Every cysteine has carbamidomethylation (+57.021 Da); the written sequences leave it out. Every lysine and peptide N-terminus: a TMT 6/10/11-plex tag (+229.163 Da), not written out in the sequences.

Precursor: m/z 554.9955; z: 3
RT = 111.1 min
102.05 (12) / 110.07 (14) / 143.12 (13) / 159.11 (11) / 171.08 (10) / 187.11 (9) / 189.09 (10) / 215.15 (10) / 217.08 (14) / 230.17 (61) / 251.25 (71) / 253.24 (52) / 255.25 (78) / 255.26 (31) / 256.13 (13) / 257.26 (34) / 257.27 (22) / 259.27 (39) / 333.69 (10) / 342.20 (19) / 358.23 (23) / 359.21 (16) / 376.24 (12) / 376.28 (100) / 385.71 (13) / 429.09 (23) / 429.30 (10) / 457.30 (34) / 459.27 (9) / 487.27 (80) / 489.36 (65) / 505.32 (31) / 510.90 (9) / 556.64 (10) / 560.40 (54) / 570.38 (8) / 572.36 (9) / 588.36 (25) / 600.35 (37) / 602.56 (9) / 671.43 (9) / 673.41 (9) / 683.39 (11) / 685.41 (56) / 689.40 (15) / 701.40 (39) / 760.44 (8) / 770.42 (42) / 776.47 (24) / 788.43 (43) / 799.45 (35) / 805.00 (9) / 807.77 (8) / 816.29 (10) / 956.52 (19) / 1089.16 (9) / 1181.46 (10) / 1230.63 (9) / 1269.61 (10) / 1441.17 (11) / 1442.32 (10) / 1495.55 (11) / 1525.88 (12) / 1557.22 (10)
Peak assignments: 376.28 = y1 +K, 489.36 = y2 +L, 560.40 = y3 +A, 776.47 = y5 +SE, 359.21 = b1 +E, 487.27 = b2 +Q, 600.35 = b3 +L, 701.40 = b4 +T, 788.43 = b5 +S, 671.43 = y4-H2O, 683.39 = b4-H2O, 770.42 = b5-H2O, 956.52 = b7-H2O, 459.27 = a2, 572.36 = a3, 673.41 = a4, 760.44 = a5, 102.05 = imm. E, 230.17 = whole tag
Proposed sequence: EQLTSVSEALK, confident
Monoisotopic mass: 1661.9605 Da; Share of listed intensity explained: 42%; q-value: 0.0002; Order not fixed by the main ion series: S7-E8

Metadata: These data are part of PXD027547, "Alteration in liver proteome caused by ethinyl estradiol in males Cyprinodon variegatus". Species sampled: Cyprinodon variegatus. The digesting enzyme was trypsin. Instrument of acquisition: LTQ Orbitrap Elite.